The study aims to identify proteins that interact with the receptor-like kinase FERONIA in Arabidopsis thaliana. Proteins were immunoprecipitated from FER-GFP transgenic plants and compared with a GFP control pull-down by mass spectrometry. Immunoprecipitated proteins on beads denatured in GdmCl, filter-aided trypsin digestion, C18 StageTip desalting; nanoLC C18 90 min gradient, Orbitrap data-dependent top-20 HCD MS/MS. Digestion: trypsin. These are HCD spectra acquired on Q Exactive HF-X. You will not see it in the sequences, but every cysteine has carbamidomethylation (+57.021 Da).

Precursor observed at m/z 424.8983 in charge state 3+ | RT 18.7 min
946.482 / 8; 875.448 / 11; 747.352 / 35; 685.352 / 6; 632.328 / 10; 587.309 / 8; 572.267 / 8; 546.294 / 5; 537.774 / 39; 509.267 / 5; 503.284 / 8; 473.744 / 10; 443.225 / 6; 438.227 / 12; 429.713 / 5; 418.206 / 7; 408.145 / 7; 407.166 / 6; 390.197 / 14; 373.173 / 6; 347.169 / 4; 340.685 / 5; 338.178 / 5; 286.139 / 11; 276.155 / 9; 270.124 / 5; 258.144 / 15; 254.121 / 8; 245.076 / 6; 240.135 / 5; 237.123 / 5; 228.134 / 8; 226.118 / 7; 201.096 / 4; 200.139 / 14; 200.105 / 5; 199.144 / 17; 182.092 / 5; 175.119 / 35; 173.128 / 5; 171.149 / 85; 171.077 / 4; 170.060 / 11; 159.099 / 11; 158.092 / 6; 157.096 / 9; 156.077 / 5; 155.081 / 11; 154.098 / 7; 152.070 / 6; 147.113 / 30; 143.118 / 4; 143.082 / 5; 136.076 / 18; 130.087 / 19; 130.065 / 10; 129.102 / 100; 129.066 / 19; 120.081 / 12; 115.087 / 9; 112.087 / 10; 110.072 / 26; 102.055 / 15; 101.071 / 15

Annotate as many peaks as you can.
101.071 = internal GA-CO; 102.055 = E immonium; 115.087 = internal AA-CO; 129.066 = internal GA; 129.102 = y1-H2O+; 130.087 = y1-NH3+; 143.082 = internal AA; 147.113 = y1+; 157.096 = internal VG; 171.149 = a2+; 199.144 = b2+; 200.105 = internal GAA; 200.139 = internal AK; 228.134 = internal IN; 245.076 = internal DE; 258.144 = y2-H2O+; 276.155 = y2+; 373.173 = y3-NH3+; 390.197 = y3+; 429.713 = y7-NH3++; 438.227 = y7++; 473.744 = y8++; 503.284 = y4+; 509.267 = y9++; 537.774 = y10++; 587.309 = y11++; 632.328 = y5+; 747.352 = y6+; 875.448 = y7+; 946.482 = y8+

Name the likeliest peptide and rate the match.
1. VVGAAKDEINEK - confident, 99%